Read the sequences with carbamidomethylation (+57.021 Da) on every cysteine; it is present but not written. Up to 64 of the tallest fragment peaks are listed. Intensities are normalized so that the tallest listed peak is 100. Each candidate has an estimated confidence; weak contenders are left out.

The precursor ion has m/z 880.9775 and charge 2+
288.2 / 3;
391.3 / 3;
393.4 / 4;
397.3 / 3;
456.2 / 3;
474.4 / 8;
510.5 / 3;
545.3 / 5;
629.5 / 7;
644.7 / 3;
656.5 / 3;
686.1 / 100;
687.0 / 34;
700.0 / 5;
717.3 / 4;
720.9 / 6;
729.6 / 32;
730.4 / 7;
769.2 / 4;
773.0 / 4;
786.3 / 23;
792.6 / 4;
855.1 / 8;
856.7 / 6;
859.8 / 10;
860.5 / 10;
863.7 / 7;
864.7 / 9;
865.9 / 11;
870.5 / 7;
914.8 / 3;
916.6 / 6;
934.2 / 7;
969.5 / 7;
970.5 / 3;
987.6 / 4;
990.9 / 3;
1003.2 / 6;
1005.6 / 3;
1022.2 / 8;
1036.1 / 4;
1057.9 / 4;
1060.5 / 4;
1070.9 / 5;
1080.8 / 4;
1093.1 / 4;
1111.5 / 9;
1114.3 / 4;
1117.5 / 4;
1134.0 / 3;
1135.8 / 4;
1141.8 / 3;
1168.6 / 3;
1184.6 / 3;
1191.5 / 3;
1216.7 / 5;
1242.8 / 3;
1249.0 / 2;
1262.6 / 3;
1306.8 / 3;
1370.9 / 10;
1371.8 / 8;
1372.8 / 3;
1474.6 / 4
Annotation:
686.1  y12++
729.6  y13++
786.3  y14++
1370.9  y12
864.7  y7
1371.8  y12 isotope
474.4  y3
1216.7  b11
545.3  y4
288.2  y2
391.3  b3
656.5  b6
Top hit: [Carbamyl]-FLSPPALQGYVAWLR
Confidence in the match: 90%
Calculated monoisotopic mass: 1759.9410 Da
Error: -0.3 ppm
Explained intensity: 43%
Measured neutral mass: 1759.940 Da
Residues whose order the peaks leave open: P4-A6, L7-Q8, G9-V11, L14-R15

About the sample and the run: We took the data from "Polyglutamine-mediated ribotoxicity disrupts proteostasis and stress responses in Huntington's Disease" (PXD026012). Species listed for the study: Homo sapiens and Mus musculus. The study asks how polyglutamine-expanded huntingtin disrupts translation, leading to ribosome pausing, collisions and eIF5A depletion in Huntington's disease models. Proteomics was done on isolated polysomes, including RNase-digested polysomes, and on detergent-resistant aggregate fractions from HD mouse brain and cultured cells. The sample: method: CID, ion trap MS/MS peak list (MaxQuant). The enzyme used for digestion was trypsin. Low-resolution MS/MS; allow 0.5 m/z on fragment masses.